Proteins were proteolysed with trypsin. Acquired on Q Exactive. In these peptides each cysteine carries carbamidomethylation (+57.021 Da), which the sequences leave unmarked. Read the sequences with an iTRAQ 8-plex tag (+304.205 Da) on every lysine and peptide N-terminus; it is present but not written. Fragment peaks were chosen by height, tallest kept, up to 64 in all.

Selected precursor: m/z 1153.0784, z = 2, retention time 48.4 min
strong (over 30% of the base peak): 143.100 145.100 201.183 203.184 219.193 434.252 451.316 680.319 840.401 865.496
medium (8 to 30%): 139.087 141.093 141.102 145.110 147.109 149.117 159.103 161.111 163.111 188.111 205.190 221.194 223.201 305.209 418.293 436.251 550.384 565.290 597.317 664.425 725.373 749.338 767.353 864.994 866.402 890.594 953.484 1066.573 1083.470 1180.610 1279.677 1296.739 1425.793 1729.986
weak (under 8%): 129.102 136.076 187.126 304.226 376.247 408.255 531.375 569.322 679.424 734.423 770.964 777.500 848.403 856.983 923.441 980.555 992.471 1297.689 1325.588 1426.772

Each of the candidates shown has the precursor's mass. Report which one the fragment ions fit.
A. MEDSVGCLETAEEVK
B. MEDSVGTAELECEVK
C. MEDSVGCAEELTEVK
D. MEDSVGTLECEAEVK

A, namely MEDSVGCLETAEEVK. b and y ions matched: 11 for A, 8 for B, 9 for C and 8 for D.

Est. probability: 99%
Ions assigned: [(305.209, "whole tag"), (408.255, "a(1)"), (436.251, "b(1)"), (451.316, "y(1)"), (550.384, "y(2)"), (565.290, "b(2)"), (679.424, "y(3)"), (680.319, "b(3)"), (749.338, "b(4)-18"), (767.353, "b(4)"), (848.403, "b(5)-18"), (923.441, "b(6)"), (980.555, "y(6)"), (1083.470, "b(7)"), (1325.588, "b(9)")]